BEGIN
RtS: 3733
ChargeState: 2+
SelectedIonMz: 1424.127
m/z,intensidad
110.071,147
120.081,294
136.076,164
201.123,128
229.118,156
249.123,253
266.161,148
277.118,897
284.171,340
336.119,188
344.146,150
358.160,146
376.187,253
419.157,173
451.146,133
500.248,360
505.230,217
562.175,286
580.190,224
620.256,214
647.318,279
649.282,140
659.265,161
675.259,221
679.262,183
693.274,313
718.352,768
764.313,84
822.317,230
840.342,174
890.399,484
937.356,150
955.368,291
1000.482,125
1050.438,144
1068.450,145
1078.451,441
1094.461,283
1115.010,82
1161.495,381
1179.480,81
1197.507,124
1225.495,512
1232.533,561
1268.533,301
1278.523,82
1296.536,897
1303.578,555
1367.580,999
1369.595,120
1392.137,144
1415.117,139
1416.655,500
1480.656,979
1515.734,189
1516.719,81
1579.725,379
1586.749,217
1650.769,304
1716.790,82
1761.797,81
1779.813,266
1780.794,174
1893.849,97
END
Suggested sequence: FEVEDGYDLEAVLAAMGM(+15.99)GDAFSEHK [75%]; else FEVEDGYDLEAVLAAM(+15.99)GMGDAFSEHK [25%]
The doubt is over which residue is modified.
From protein: Serpin B13 (SERPINB13, Q9UIV8) | Location: 288-313 | Species: Homo sapiens
Fragment matches for the leading candidate: 284.171 (y2) | 500.248 (y4) | 647.318 (y5) | 718.352 (y6) | 890.399 (y8) | 1094.461 (y10) | 1225.495 (y11) | 1296.536 (y12) | 1579.725 (y15) | 1650.769 (y16) | 1779.813 (y17) | 277.118 (b2) | 376.187 (b3) | 505.230 (b4) | 620.256 (b5) | 840.342 (b7) | 955.368 (b8) | 1068.450 (b9) | 1197.507 (b10) | 1268.533 (b11) | 266.161 (y2-18) | 1161.495 (y11-64) | 1232.533 (y12-64) | 1278.523 (y12-18) | 1303.578 (y13-64) | 1416.655 (y14-64) | 1515.734 (y15-64) | 1761.797 (y17-18) | 659.265 (b6-18) | 937.356 (b8-18) | 1050.438 (b9-18) | 1179.480 (b10-18) | 1893.849 (b18-64) | 249.123 (a2) | 1392.137 (prec-64^2) | 1415.117 (prec-18^2) | 201.123 (int(EV-28)) | 229.118 (int(EV)) | 336.119 (int(DGY)) | 344.146 (int(VED)) | 358.160 (int(EVE)) | 451.146 (int(DGYD)) | 110.071 (immonium H) | 120.081 (immonium F) | 136.076 (immonium Y)

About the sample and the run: The origin of the sample is Homo sapiens. Proteolysis: trypsin. For these spectra the fragmentation method was HCD.